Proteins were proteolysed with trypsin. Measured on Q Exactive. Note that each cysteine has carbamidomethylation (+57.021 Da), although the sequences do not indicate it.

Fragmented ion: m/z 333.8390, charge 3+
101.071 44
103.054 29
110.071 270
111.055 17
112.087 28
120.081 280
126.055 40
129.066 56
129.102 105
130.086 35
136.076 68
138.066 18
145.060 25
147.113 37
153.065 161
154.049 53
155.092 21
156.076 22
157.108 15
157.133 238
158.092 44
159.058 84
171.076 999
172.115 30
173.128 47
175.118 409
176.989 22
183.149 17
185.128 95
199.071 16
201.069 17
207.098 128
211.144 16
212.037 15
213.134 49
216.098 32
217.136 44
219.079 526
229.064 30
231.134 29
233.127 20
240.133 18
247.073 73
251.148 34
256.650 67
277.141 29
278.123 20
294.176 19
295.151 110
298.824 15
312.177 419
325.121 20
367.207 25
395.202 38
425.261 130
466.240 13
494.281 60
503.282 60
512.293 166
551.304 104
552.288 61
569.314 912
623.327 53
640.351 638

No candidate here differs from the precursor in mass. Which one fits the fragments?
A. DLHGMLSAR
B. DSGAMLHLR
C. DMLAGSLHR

DMLAGSLHR, listed as C. Matched fragment ions of the b and y series: 1 for A, 3 for B and 9 for C.

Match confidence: almost certain
Fragment matches: internal AG-28 = 101.071; Imm-H = 110.071; Imm-R-17 = 112.087; internal AG = 129.066; internal GS = 145.060; y1-18 = 157.108; internal LA-28 = 157.133; y1-17 = 158.092; y1 = 175.118; internal LA = 185.128; y3(2+) = 213.134; internal AGS = 216.098; a2 = 219.079; b2-18 = 229.064; b2 = 247.073; internal LH = 251.148; y4(2+) = 256.650; y2-17 = 295.151; y2 = 312.177; internal GSLH = 395.202; y3 = 425.261; y4-18 = 494.281; y4 = 512.293; y5-18 = 551.304; y5-17 = 552.288; y5 = 569.314; y6-17 = 623.327; y6 = 640.351